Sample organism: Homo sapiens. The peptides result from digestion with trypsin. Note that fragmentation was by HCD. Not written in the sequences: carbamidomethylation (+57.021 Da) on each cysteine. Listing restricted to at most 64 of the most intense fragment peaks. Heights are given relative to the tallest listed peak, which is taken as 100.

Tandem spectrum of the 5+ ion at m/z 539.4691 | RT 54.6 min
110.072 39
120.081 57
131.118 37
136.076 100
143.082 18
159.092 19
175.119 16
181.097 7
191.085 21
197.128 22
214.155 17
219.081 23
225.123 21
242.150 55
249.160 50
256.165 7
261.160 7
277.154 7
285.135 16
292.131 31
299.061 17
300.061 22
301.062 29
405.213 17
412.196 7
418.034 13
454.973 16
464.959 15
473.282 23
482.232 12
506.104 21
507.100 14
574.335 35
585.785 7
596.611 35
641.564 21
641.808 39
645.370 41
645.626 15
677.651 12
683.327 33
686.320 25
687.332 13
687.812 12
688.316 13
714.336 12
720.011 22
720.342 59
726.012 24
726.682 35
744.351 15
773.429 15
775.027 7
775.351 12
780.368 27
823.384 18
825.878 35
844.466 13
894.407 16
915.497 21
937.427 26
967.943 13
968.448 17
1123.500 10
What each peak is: 110.072 [imm. H], 120.081 [imm. F], 136.076 [imm. Y], 159.092 [imm. W], 175.119 [y_1], 214.155 [a_2], 225.123 [b_2-NH3], 242.150 [b_2], 249.160 [internal-LY-CO], 261.160 [internal-LF], 277.154 [internal-LY], 285.135 [internal-FH], 292.131 [internal-YQ], 405.213 [internal-QLY], 412.196 [y_7++], 482.232 [y_4], 596.611 [y_14+++], 645.626 [y_15+++], 683.327 [y_16+++], 686.320 [y_6], 687.812 [y_11++], 688.316 [y_11++ iso1], 726.012 [y_17+++], 744.351 [y_12++], 780.368 [y_18+++], 823.384 [y_7], 825.878 [y_13++], 894.407 [y_14++], 937.427 [y_8], 967.943 [y_15++], 968.448 [y_15++ iso1], 1123.500 [y_9]
Match: LQLYQLFHYLNHWNHFGSGYR
Est. probability: 99%
Other contenders: none in contention
Modified residues: none
Calculated monoisotopic mass: 2692.3088 Da
Error: +0.1 ppm
Intensity explained: 55%
Protein: Ketosamine-3-kinase (FN3KRP, Q9HA64)
Location: 277-297
Taxon: Homo sapiens
Measured neutral mass: 2692.309 Da
Residues whose order the peaks leave open: L1-Q2, N11-H12, F16-G17, S18-Y20